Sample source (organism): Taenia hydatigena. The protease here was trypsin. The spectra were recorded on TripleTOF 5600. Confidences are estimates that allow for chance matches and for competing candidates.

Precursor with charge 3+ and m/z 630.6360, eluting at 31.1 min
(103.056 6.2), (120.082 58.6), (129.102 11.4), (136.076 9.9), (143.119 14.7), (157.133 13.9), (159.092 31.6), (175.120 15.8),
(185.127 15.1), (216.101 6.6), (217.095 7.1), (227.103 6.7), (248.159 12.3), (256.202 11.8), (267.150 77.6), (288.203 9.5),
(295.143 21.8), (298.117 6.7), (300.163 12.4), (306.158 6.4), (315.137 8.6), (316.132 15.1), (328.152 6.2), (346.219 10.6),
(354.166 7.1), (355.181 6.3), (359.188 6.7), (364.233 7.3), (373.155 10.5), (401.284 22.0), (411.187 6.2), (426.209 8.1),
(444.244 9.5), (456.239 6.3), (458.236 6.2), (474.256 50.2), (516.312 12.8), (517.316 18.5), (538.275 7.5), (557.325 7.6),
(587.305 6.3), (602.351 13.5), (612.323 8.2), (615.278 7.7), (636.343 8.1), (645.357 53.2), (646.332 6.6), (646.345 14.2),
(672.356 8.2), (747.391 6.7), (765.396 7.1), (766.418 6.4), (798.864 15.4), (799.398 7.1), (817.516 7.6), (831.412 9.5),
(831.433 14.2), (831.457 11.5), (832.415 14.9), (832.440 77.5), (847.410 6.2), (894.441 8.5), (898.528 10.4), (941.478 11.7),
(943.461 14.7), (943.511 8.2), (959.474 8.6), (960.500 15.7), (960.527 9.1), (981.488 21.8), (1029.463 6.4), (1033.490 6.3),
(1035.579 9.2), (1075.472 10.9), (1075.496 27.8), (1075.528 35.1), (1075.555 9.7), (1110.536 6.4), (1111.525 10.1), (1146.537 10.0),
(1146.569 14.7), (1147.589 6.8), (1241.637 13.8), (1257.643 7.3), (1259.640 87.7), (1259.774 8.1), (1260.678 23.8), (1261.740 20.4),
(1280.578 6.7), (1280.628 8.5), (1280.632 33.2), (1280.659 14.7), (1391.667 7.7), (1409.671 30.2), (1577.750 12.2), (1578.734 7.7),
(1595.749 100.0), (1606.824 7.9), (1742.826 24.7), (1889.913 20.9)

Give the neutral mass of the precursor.
Result 1888.886 Da; calc: (m/z − 1.00728) × 3.

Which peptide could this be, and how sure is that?
- FFWEGLESEYKPETK (99%)

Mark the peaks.
y2 (248.16), y4 (474.26), y5 (602.35), y7 (894.44), y8 (981.49), y9 (1110.54), y11 (1280.63), y12 (1409.67), y13 (1595.75), y14 (1742.83), b2 (295.14), y1-H2O (129.10), y3-H2O (359.19), y4-H2O (456.24), y6-H2O (747.39), y12-H2O (1391.67), y13-H2O (1577.75), y13-NH3 (1578.73), a2 (267.15), PET internal (328.15), imm. F (120.08), imm. Y (136.08), imm. W (159.09)
Apparently also in the isolation window: LADQWEDLIR/2 at m/z 629.82, with y1 (175.12), b2 (185.13), y2 (288.20), y3 (401.28), y4 (516.31), y5 (645.36), y6 (831.43)